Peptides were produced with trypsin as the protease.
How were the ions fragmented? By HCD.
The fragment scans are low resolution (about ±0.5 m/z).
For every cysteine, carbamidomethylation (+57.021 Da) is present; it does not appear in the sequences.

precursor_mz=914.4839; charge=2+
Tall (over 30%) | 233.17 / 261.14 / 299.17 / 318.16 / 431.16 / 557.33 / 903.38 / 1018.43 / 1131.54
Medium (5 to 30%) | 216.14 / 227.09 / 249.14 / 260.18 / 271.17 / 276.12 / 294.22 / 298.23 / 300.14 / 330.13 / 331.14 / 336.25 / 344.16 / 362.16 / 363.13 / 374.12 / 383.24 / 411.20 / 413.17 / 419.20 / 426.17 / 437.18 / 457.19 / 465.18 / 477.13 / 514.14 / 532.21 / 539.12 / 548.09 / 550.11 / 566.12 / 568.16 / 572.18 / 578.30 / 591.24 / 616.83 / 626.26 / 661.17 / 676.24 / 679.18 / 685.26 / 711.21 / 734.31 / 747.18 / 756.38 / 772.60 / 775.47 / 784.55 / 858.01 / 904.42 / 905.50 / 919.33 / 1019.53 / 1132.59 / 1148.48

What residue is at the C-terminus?
K, that is, lysine.

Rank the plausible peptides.
IFTSFTLDMSKPEAIK (prob. 0.99)

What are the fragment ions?
557.33 [y5] | 233.17 [a2] | 261.14 [b2] | 1018.43 [y9] | 1131.54 [y10] | 431.16 [b4-H2O] | 903.38 [y8] | 784.55 [y14(2+)] | 685.26 [y6 or b12(2+)] | 362.16 [b3] | 344.16 [b3-H2O] | 858.01 [y15(2+)] | 260.18 [y2] | 1132.59 [y10 iso1] | 1019.53 [y9 iso1] | 331.14 [y3] | 616.83 [y11(2+)] | 578.30 [b5-H2O] | 905.50 [precursor-H2O(2+)] | 904.42 [y8 iso1]

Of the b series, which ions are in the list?
b2 and b3.